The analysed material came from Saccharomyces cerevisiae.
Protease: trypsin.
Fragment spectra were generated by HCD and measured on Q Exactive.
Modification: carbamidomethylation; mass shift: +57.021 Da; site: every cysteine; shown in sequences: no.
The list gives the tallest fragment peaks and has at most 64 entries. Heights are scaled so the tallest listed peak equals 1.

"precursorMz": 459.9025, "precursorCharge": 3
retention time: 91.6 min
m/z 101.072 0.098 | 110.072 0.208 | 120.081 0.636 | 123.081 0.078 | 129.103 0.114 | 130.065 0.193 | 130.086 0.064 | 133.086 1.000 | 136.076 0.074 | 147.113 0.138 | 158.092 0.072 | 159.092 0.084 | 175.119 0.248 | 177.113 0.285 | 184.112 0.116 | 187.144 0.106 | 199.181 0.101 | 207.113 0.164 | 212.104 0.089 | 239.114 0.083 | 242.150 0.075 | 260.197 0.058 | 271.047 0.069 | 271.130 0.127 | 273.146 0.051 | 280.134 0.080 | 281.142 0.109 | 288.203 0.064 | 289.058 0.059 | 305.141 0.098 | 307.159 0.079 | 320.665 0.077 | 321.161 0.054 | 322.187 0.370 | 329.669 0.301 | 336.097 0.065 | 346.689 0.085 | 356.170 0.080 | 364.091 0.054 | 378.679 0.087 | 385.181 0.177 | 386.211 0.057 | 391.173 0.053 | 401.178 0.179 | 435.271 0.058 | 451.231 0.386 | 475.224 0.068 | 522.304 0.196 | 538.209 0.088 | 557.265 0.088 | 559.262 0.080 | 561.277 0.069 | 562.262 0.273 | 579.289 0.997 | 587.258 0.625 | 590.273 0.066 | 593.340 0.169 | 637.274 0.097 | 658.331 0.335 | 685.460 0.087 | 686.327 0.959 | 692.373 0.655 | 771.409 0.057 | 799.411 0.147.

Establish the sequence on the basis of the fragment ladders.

Precursor (3+) at m/z 459.9025: neutral mass 1376.686 Da.

Take water plus a proton (19.018) as the start and read the y series from the C-terminus:
y1 175.119: +156.101 = R
y2 322.187: +147.068 = F
y3 451.231: +129.044 = E
y4 579.289: +128.058 = Q
y5 692.373: +113.084 = L/I
MH+ exceeds the last y ion by 685.32, corresponding to residues not identified by this step

Beginning at a proton (1.007), read the b ions from the N-terminus:
b? 401.178: +400.171 = residues not identified by this step
b? 587.258: +186.080 = W
b? 686.327: +99.069 = V
b? 799.411: +113.084 = L/I

Sequence with mass gaps: (400.171 Da)WVLQEFR. L = Leu or Ile.

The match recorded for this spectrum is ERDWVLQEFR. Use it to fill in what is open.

- ERD: calculated 400.171, observed 400.171
The peptide's calculated mass is 1376.684 Da.

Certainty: 99%
Identified fragments: Imm-Q (101.072); Imm-F (120.081); y1-NH3 (158.092); Imm-W (159.092); y1 (175.119); LQ internal (242.150); y4-H2O++ (281.142); y2 (322.187); y5++ (346.689); b3 (401.178); y3 (451.231); a4 (559.262); y4-H2O (561.277); y4-NH3 (562.262); y4 (579.289); b4 (587.258); a5 (658.331); b5 (686.327); y5 (692.373); b6 (799.411)